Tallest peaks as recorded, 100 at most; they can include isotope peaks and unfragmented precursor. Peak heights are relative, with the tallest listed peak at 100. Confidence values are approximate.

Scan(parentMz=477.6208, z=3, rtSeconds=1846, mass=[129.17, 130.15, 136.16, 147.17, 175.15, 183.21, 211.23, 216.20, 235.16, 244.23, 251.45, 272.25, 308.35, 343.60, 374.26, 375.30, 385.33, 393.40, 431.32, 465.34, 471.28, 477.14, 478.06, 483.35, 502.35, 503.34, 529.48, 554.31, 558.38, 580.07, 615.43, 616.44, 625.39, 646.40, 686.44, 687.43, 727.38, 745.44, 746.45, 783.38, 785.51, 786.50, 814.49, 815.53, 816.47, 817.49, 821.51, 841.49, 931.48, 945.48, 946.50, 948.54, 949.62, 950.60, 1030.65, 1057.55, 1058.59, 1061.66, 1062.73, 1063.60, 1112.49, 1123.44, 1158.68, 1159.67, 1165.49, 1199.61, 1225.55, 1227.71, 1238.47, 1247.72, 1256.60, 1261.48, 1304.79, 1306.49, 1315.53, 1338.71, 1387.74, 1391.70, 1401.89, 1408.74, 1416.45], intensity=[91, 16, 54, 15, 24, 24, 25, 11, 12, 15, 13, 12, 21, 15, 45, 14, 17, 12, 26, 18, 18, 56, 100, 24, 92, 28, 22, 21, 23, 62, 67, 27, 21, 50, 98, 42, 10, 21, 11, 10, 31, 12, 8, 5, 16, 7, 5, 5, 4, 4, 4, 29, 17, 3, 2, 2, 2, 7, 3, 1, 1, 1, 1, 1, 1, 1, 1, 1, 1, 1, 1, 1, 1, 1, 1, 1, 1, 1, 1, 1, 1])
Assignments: y1-18 129.17; y1 147.17; y3^2+ 216.20; y5^2+ 308.35; y7^2+ 393.40; y3 431.32; b10^2+ 465.34; y4 502.35; y4 13C 503.34; b6-17 558.38; y5 615.43; y5 13C 616.44; b7 646.40; y6 686.44; y6 13C 687.43; b8 745.44; b8 13C 746.45; y7 785.51; y7 13C 786.50; b9 816.47; b9 13C 817.49
Interpretation: [Gln->pyro-Glu]-QPPVGIAVALARQK - 90%
PTMs: cyclisation to pyroglutamate on the N-terminus
Monoisotopic mass: 1429.8405 Da
Intensity explained: 49%
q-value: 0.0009
Protein: BAH and coiled-coil domain-containing protein 1 (BAHCC1, Q9P281)
Organism: Homo sapiens
Residues whose order the peaks leave open: Q1-A7, R12-Q13

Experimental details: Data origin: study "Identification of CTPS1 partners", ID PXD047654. The analysed material came from Homo sapiens. The study asks which proteins associate with the CTP synthetase CTPS1. GFP-tagged CTPS1 or GFP alone was stably expressed in CTPS1-knockout HEK293T cells and pulled down with anti-GFP beads for interactor identification by LC-MS/MS, with four independent samples per bait. Experimental condition: strain: HEK293T; material: cells; extract: GFP-Trap immunoprecipitate, on-bead tryptic digest. enzyme=trypsin. Instrument: Orbitrap Fusion (fragmentation by HCD). The fragment scans are low resolution (about ±0.5 m/z).